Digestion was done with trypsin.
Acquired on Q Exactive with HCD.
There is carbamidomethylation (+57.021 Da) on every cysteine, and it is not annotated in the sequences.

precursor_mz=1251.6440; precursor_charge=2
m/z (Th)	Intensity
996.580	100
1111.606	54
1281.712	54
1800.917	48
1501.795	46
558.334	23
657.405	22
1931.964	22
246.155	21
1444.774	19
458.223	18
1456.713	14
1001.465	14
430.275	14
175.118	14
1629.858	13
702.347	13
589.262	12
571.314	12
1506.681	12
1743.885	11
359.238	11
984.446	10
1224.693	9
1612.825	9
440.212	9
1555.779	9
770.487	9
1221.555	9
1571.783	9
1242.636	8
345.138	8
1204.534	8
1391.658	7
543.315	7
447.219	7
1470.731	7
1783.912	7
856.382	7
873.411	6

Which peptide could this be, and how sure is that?
LSGEALMGNQGYGIDPEIVQAIAR [good, 90%]

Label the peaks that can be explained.
175.118 = y1, 246.155 = y2, 345.138 = internal SGEA, 359.238 = y3, 430.275 = y4, 440.212 = b5-H2O, 458.223 = b5, 558.334 = y5, 657.405 = y6, 702.347 = b7, 770.487 = y7, 856.382 = b9-NH3, 873.411 = b9, 984.446 = b10-NH3, 996.580 = y9, 1001.465 = b10, 1111.606 = y10, 1204.534 = b12-NH3, 1221.555 = b12, 1224.693 = y11, 1242.636 = parent-H2O++, 1281.712 = y12, 1391.658 = b14, 1444.774 = y13, 1501.795 = y14, 1506.681 = b15, 1612.825 = y15-NH3, 1629.858 = y15, 1743.885 = y16, 1800.917 = y17, 1931.964 = y18

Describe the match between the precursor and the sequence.
Theory gives m/z 1251.6365; the error is then +6.0 ppm.

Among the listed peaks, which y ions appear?
y1, y2, y3, y4, y5, y6, y7, y9, y10, y11, y12, y13, y14, y15, y16, y17 and y18.

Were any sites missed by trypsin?
No, none.

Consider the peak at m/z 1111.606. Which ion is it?
m/z 1111.606 is due to y10, that is, the last 10 residues (DPEIVQAIAR), charge 1+.